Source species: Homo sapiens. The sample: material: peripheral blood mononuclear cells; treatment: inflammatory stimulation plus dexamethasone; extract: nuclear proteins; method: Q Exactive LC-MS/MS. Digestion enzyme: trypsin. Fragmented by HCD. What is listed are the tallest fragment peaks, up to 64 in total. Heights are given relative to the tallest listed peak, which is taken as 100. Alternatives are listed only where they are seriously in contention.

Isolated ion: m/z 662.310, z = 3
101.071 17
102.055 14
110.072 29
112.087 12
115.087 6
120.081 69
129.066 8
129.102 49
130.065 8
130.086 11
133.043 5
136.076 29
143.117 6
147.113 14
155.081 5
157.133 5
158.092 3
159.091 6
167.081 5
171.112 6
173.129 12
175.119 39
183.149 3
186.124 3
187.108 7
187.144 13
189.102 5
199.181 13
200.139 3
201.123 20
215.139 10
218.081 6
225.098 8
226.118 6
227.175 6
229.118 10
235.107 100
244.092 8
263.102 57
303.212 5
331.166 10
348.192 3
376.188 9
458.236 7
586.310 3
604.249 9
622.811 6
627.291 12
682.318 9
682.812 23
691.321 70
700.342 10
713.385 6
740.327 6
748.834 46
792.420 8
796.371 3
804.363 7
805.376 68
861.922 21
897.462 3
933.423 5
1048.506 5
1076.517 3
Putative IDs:
1) N(deam)FILDQC(cam)NVYNSGQRR (90%)
Formula: C83H129N27O28S | Theoretical neutral mass: 1983.9221 Da | Share of listed intensity explained: 68% | Bonds covered: 6 of 15 | Species: Homo sapiens | Neutral mass: 1983.908 Da | Order not fixed by the main ion series: N1-F2, C7-R15
Assignments: immonium Q (101.071) | immonium R-NH3 (112.087) | immonium F (120.081) | immonium C(cam) (133.043) | immonium Y (136.076) | y1-NH3 (158.092) | y1 (175.119) | int. IL-CO (199.181) | int. LD-CO (201.123) | int. IL (227.175) | int. LD (229.118) | a2 (235.107) | int. DQ (244.092) | b2 (263.102) | a3 (348.192) | b3 (376.188) | y5-NH3 (586.310) | y10²⁺ (627.291) | y11-H2O²⁺ (682.318) | y11-NH3²⁺ (682.812) | y11²⁺ (691.321) | y6-NH3 (700.342) | y12-NH3²⁺ (740.327) | y12²⁺ (748.834) | y13-H2O²⁺ (796.371) | y13²⁺ (805.376) | y14²⁺ (861.922) | y9-NH3 (1076.517)